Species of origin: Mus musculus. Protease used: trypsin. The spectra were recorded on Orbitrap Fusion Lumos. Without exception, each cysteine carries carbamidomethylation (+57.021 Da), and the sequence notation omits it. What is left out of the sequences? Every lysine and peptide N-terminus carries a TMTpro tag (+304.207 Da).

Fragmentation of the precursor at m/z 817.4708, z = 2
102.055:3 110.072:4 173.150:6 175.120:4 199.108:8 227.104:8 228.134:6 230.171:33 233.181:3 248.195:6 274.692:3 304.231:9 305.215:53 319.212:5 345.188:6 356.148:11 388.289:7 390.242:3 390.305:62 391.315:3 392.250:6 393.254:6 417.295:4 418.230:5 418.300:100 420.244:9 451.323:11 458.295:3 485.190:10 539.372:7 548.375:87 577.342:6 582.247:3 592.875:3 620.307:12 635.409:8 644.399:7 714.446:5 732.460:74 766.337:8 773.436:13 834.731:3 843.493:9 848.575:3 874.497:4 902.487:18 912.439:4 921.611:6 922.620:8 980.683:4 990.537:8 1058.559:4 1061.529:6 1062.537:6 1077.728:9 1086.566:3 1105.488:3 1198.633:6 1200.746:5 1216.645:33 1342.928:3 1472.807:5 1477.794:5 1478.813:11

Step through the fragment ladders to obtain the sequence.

Precursor neutral mass is 1632.927 Da (m/z 817.4708, charge state 2+).

y series (read from the C-terminus; start 19.018, water plus a proton):
y1 451.323: +432.305 = K(+304.21)
y2 548.375: +97.052 = P
y3 635.409: +87.034 = S
y4 732.460: +97.051 = P
y6 990.537: +258.077 = perhaps E + E
y8 1216.645: +226.108 = a gap that may be E + P (this step gives no order)
From: last y ion; to: whole peptide (MH+); difference: 417.29 = L/I with the terminal +304.21

Beginning at a proton (1.007), read the b ions from the N-terminus:
b1 418.300: +417.293 = L/I with the terminal +304.21
b3 644.399: +226.099 = a gap that may be E + P (this step gives no order)
b4 773.436: +129.037 = E
b5 902.487: +129.051 = E
b7 1086.566: +184.079 = a gap that may be P + S (this step gives no order)
MH+ - H2O - last b ion: 529.36 = a gap that may be K(+304.21) + P (this step gives no order)

Putting the steps together: L<gap 226.099>EEPSPK. This is not a full sequence. Each L may be isoleucine.

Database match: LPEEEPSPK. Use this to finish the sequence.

PE accounts for the 226.099 gap (calc. 226.095).
Whole peptide: calculated 1632.922 Da, measured 1632.927.

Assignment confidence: firm
Annotation:
  418.300 b1
  548.375 y2
  732.460 y4
  390.305 a1
  305.215 cleaved tag
  1216.645 y8
  902.487 b5
  773.436 b4
  356.148 PEE internal
  451.323 y1
  485.190 PEEE internal
  843.493 y5-H2O
  635.409 y3
  227.104 PE internal
  199.108 PE-CO internal
  990.537 y6
  644.399 b3
  1198.633 y8-H2O
  714.446 y4-H2O
  582.247 PEEEP internal
  1086.566 b7
  102.055 imm(E)